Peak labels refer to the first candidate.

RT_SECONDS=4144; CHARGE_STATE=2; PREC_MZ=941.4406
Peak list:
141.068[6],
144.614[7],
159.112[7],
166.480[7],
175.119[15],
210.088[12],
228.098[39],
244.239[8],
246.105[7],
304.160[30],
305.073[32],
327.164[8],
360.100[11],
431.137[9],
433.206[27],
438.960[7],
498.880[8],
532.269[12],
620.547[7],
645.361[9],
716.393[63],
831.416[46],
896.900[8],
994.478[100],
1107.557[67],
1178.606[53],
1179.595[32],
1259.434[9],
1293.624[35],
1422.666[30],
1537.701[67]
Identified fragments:
141.068	b2-H2O
175.119	y1
228.098	b3-H2O
246.105	b3
304.160	y2
327.164	b4-H2O
360.100	internal-DED
431.137	internal-DEDA
433.206	y3
532.269	y4
645.361	y5
716.393	y6
831.416	y7
994.478	y8
1107.557	y9
1178.606	y10
1293.624	y11
1422.666	y12
1537.701	y13
Match: GTSVDEDALYDALVEER (very high, 99%)
Modifications: none | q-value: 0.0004 | Protein match: D-isomer specific 2-hydroxyacid dehydrogenase NAD-binding domain-containing protein (SMACR_09303, A0A8S8ZUD4) | Residues: 265-281 | Precursor neutral mass: 1880.867 Da | Residues whose order the peaks leave open: G1-S3

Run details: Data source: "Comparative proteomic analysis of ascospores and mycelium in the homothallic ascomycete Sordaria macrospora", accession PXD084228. Sample from Sordaria macrospora. Sample conditions: genotype: wild type; medium: SWG medium. Digestion enzyme: trypsin. Peptides were fragmented with HCD and the spectra were recorded on Q Exactive HF.